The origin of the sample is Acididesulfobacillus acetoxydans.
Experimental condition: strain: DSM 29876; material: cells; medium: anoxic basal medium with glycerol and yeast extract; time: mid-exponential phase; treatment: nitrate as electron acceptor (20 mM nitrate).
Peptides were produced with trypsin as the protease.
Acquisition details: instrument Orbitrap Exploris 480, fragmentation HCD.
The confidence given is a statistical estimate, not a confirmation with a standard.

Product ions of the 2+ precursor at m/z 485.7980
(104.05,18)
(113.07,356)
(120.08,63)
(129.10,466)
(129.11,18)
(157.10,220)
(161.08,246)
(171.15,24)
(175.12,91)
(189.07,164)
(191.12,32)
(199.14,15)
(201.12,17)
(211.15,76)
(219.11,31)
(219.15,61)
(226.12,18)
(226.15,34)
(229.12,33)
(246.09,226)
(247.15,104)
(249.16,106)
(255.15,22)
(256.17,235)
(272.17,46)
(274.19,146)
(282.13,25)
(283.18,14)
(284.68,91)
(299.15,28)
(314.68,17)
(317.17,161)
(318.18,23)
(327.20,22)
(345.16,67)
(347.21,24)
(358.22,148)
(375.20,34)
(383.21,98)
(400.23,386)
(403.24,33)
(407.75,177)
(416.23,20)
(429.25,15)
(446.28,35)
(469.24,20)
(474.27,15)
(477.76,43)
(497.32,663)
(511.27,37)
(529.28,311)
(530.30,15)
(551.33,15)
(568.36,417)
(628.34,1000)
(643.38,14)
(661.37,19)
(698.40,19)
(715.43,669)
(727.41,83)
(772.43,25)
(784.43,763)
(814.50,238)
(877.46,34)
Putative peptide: GVVFAPKPR
Certainty: very strong, 99%
Monoisotopic mass: 969.5760 Da
Backbone bonds with an ion: 6 of 8
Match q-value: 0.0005
Source protein: Large ribosomal subunit protein uL4 (rplD, A0A8S0WEH9)
Residues: 87-95
Protein's organism: Acididesulfobacillus acetoxydans
Precursor neutral mass: 969.581 Da
Cleavage: one end was not made by the enzyme
Marked peaks:
(104.05,18) ?
(113.07,356) ?
(120.08,63) Imm-F
(129.10,466) a2
(129.11,18) Imm-R
(157.10,220) b2
(161.08,246) ?
(171.15,24) int. VV-CO
(175.12,91) y1
(189.07,164) ?
(191.12,32) int. FA-CO
(199.14,15) int. VV
(201.12,17) ?
(211.15,76) ?
(219.11,31) int. FA
(219.15,61) int. VF-CO
(226.12,18) ?
(226.15,34) int. PK
(229.12,33) ?
(246.09,226) ?
(247.15,104) int. VF
(249.16,106) y4²⁺
(255.15,22) y2-NH3
(256.17,235) b3
(272.17,46) y2
(274.19,146) ?
(282.13,25) ?
(283.18,14) ?
(284.68,91) y5²⁺
(299.15,28) ?
(314.68,17) ?
(317.17,161) ?
(318.18,23) int. VFA
(327.20,22) ?
(345.16,67) ?
(347.21,24) ?
(358.22,148) y6²⁺
(375.20,34) ?
(383.21,98) ?
(400.23,386) ?
(403.24,33) b4
(407.75,177) y7²⁺
(416.23,20) ?
(429.25,15) ?
(446.28,35) a5
(469.24,20) ?
(474.27,15) b5
(477.76,43) ?
(497.32,663) y4
(511.27,37) ?
(529.28,311) ?
(530.30,15) ?
(551.33,15) y5-NH3
(568.36,417) y5
(628.34,1000) ?
(643.38,14) ?
(661.37,19) ?
(698.40,19) y6-NH3
(715.43,669) y6
(727.41,83) ?
(772.43,25) ?
(784.43,763) ?
(814.50,238) y7
(877.46,34) ?